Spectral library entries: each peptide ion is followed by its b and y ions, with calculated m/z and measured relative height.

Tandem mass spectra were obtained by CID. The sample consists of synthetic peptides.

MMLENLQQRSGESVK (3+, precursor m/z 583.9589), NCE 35
167.110, 1 = y3++;
246.181, 12 = y2;
260.142, 3 = y5++;
263.088, 86 = b2;
333.213, 4 = y3;
376.172, 26 = b3;
381.709, 11 = y7++;
445.738, 23 = y8++;
462.256, 7 = y4;
505.215, 30 = b4;
509.767, 60 = y9++;
519.277, 17 = y5;
566.309, 124 = y10++;
572.784, 58 = b9++;
606.309, 11 = y6;
616.300, 7 = b10++;
619.258, 60 = b5;
623.331, 127 = y11++;
687.852, 237 = y12++;
709.332, 16 = b12++;
732.342, 13 = b6;
744.394, 999 = y13++;
752.848, 17 = b13++;
762.410, 11 = y7;
802.382, 9 = b14++;
809.914, 295 = y14++;
860.400, 5 = b7;
890.469, 4 = y8;
988.459, 3 = b8

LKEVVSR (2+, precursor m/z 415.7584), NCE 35
175.119, 43 = y1;
242.186, 221 = b2;
262.151, 41 = y2;
285.186, 4 = b5++;
295.169, 1 = y5++;
328.703, 12 = b6++;
359.216, 221 = y6++;
361.219, 100 = y3;
371.229, 99 = b3;
460.288, 196 = y4;
470.297, 34 = b4;
569.366, 23 = b5;
589.330, 999 = y5;
656.398, 12 = b6;
717.425, 16 = y6

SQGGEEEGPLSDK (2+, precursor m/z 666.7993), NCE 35
216.098, 137 = b2;
262.140, 76 = y2;
273.119, 33 = b3;
308.669, 1 = y6++;
330.141, 10 = b4;
349.172, 206 = y3;
373.190, 13 = y7++;
459.183, 55 = b5;
462.256, 17 = y4;
502.233, 13 = y9++;
530.743, 2 = y10++;
559.254, 160 = y11++;
559.309, 160 = y5;
588.226, 57 = b6;
616.330, 412 = y6;
623.283, 57 = y12++;
717.269, 109 = b7;
745.373, 233 = y7;
774.290, 38 = b8;
871.343, 4 = b9;
874.415, 270 = y8;
984.427, 151 = b10;
1003.458, 70 = y9;
1060.479, 129 = y10;
1071.459, 69 = b11;
1117.501, 999 = y11;
1186.486, 52 = b12

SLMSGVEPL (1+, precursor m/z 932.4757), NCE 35
332.164, 4 = b3;
358.197, 40 = y3;
419.196, 7 = b4;
457.266, 5 = y4;
476.217, 17 = b5;
514.287, 16 = y5;
575.286, 157 = b6;
601.319, 128 = y6;
704.328, 999 = b7;
732.360, 64 = y7;
801.381, 55 = b8;
845.444, 1 = y8

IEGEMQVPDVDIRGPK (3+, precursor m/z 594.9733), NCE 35
229.148, 7 = y4++;
243.134, 75 = b2;
244.166, 130 = y2;
285.690, 3 = y5++;
300.155, 8 = b3;
301.187, 2 = y3;
343.203, 5 = y6++;
392.737, 18 = y7++;
429.198, 20 = b4;
450.251, 4 = y8++;
457.288, 6 = y4;
498.777, 46 = y9++;
548.311, 31 = y10++;
560.238, 25 = b5;
570.372, 21 = y5;
612.341, 39 = y11++;
677.861, 132 = y12++;
685.399, 8 = y6;
688.297, 7 = b6;
742.382, 38 = y13++;
770.893, 999 = y14++;
784.468, 13 = y7;
787.365, 30 = b7;
818.904, 16 = b15++;
835.414, 241 = y15++;
884.418, 2 = b8;
899.495, 2 = y8;
996.547, 15 = y9;
999.445, 10 = b9;
1213.541, 2 = b11;
1223.674, 1 = y11

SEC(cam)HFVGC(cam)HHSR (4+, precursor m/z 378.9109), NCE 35
175.119, 12 = y1;
179.428, 2 = y4+++;
200.109, 144 = y3++;
217.082, 394 = b2;
251.778, 10 = y6+++;
257.589, 48 = b4++;
262.151, 102 = y2;
268.638, 123 = y4++;
284.801, 18 = y7+++;
331.124, 46 = b5++;
333.824, 199 = y8+++;
348.653, 42 = y5++;
372.145, 32 = b9+++;
379.510, 2 = y9+++;
399.210, 151 = y3;
409.169, 19 = b7++;
417.831, 68 = b10+++;
426.698, 999 = y7++;
475.868, 440 = y11+++;
489.184, 14 = b8++;
500.233, 350 = y8++;
514.171, 83 = b4;
536.269, 63 = y4;
557.713, 65 = b9++;
568.762, 58 = y9++;
626.243, 1 = b10++;
648.777, 1 = y10++;
661.240, 11 = b5;
696.299, 2 = y5;
753.321, 9 = y6;
760.308, 2 = b6;
817.330, 1 = b7;
852.389, 2 = y7;
977.360, 3 = b8